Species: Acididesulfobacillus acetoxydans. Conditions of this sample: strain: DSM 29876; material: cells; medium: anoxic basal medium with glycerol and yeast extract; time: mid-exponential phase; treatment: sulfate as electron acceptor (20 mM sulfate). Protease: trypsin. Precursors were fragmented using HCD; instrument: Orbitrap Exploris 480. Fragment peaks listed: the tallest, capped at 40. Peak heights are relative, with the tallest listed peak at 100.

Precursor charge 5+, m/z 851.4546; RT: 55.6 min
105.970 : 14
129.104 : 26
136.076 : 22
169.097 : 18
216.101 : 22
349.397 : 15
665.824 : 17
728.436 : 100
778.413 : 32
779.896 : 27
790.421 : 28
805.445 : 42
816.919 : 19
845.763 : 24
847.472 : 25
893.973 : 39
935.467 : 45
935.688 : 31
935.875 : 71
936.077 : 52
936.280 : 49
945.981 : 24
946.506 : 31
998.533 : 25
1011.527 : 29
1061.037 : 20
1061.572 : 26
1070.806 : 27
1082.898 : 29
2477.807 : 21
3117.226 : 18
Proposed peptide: RRPEPKPNSEQFIPVDMVITAVGQM(ox)PDLSYLPLTLER - toss-up, 60%; something else - toss-up, 40%
Neutral mass: 4252.237 Da
Identified fragments:
y6 728.436
b13++ 790.421
b16++ 945.981
b17++ 1011.527
b18++ 1061.037
imm Y 136.076